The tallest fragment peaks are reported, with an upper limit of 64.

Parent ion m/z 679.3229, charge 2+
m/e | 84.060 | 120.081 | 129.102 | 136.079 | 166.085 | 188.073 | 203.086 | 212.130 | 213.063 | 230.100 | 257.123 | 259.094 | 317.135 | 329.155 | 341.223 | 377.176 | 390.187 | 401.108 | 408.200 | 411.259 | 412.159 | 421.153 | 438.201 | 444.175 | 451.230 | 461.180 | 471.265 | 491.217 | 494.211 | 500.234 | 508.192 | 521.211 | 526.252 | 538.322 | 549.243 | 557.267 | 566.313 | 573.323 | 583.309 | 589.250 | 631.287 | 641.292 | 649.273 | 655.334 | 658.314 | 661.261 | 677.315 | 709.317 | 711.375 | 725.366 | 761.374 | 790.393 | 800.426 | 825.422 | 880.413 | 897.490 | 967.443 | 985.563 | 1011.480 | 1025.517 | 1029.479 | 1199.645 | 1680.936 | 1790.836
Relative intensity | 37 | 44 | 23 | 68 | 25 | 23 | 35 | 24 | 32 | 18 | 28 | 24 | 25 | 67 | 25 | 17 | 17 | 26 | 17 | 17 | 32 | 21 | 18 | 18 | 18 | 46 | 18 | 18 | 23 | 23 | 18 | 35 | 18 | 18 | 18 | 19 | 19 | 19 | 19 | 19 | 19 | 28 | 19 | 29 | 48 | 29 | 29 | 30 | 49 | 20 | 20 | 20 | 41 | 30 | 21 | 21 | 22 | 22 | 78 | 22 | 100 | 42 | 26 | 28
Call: EELKTQANDYF
ID confidence: very strong, 99%
Next best: none found
Modified residues: none; Monoisotopic mass: 1356.6198 Da; Precursor error: +8.5 ppm; Backbone bonds with an ion: 5 of 10; Taxon: Homo sapiens; Residues whose order the peaks leave open: L3-A7
Marked peaks: immonium F (120.08), y1 (166.09), b2 (259.09), y2 (329.16), y3 (444.18), b5-H2O (583.31), b6-H2O (711.38), b7 (800.43), b9-H2O (1011.48), b9 (1029.48)

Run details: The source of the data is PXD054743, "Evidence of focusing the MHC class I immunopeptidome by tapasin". Sample: Homo sapiens. Sample details: strain: LCL 721.220; material: B-lymphoblast cell line; genotype: HLA-B*44:05 with tapasin; extract: MHC class I immunoaffinity purified peptides, acid eluted; fraction: 6. Protease treatment was omitted before the peptides were measured. The instrument in this experiment was TripleTOF 5600.